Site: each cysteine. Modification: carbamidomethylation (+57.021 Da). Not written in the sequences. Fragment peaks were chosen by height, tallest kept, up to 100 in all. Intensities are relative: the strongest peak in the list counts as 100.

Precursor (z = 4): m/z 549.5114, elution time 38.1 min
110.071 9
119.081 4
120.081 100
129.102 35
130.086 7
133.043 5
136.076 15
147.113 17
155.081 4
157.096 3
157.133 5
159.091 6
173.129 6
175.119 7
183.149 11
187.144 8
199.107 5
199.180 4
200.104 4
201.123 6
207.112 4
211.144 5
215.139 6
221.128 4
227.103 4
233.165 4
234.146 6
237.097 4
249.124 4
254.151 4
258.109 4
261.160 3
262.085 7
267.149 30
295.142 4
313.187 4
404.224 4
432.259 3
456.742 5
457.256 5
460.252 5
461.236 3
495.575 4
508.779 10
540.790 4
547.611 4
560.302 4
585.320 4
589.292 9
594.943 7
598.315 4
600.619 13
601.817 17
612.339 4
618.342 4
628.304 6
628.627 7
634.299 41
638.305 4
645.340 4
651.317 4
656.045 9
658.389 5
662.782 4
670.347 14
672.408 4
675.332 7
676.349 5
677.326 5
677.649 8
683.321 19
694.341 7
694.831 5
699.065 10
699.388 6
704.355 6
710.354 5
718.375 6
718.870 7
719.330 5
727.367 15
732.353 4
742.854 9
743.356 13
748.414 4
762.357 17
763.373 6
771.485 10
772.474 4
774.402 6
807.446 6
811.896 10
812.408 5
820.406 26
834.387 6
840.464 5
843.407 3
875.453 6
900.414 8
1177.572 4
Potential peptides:
- FFTCWNHWGRVGEVGQSK (99%)
Mass error: -0.1 ppm; Explained intensity: 49%
Peak assignments: y1 147.11 | y2 234.15 | y7 704.36 | y10++ 508.78 | y11++ 601.82 | y12++ 670.35 | y13++ 727.37 | y14++ 820.41 | y15++ 900.41 | y15+++ 600.62 | y16+++ 634.30 | y17+++ 683.32 | b2 295.14 | y1-H2O 129.10 | y1-NH3 130.09 | y14-NH3++ 811.90 | a2 267.15 | VG internal 157.10 | FT-CO internal 221.13 | FT internal 249.12 | TC internal 262.09 | imm(H) 110.07 | imm(F) 120.08 | imm(C(cam)) 133.04 | imm(W) 159.09

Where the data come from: Recorded for this sample: run type: standard. Fragmentation technique: HCD. The sample consists of synthetic peptides.